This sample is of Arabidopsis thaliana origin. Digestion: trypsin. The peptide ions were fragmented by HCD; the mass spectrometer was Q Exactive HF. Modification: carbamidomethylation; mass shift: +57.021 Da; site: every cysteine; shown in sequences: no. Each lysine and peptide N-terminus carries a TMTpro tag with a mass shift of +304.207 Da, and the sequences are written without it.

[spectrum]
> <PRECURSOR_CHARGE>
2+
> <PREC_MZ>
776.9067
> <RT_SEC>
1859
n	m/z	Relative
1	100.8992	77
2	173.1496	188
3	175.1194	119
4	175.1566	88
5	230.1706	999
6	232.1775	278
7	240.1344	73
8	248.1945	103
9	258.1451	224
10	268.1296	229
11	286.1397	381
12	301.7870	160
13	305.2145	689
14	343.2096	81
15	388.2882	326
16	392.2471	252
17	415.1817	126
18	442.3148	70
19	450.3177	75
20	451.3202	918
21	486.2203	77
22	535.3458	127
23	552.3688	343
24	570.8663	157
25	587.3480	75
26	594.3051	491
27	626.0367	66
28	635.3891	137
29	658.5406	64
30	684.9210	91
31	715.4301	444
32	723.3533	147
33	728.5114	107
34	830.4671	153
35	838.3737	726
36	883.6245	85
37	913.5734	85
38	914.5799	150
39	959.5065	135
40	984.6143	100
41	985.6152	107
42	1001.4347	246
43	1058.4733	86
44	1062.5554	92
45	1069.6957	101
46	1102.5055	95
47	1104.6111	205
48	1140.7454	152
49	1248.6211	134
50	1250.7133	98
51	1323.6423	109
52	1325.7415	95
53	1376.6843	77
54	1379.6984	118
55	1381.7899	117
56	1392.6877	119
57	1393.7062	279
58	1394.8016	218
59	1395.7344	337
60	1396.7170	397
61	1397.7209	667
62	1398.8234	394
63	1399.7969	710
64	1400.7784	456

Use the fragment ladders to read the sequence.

The precursor appears at m/z 776.9067 with charge 2+; its neutral mass is 1551.799 Da.

y series, reading in from the C-terminus, initial value water plus a proton (19.018):
y1 451.3202: +432.3024 = K(+304.21)
y2 552.3688: +101.0486 = T
y3 715.4301: +163.0613 = Y
y4 830.4671: +115.0370 = D
y5 959.5065: +129.0394 = E
Subtracting the last y ion from MH+: 593.30 = a gap consistent with C(+57.02) + E, after taking off the terminal +304.21

The b ladder begins at 1.007 (a proton) and is read from the N-terminus:
b1 392.2471: +391.2398 = S with the terminal +304.21
b3 594.3051: +202.0580 = a gap consistent with A + M, or D + S
b4 723.3533: +129.0482 = E
b5 838.3737: +115.0204 = D
b6 1001.4347: +163.0610 = Y
Remaining mass between the last b ion and MH+ - H2O: 533.36 = a gap consistent with K(+304.21) + T

That gives S{202.0580}EDYTK; these steps do not settle the rest.

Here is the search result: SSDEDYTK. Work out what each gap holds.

202.0580 = SD (calculated 202.059)
The whole peptide comes to 1551.791 Da, against 1551.799 measured.

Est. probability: 99%
Annotation: {"305.2145": "intact tag", "392.2471": "b(1)", "451.3202": "y(1)", "535.3458": "y(2)-NH3", "552.3688": "y(2)", "594.3051": "b(3)", "715.4301": "y(3)", "723.3533": "b(4)", "830.4671": "y(4)", "838.3737": "b(5)", "959.5065": "y(5)", "1001.4347": "b(6)", "1102.5055": "b(7)"}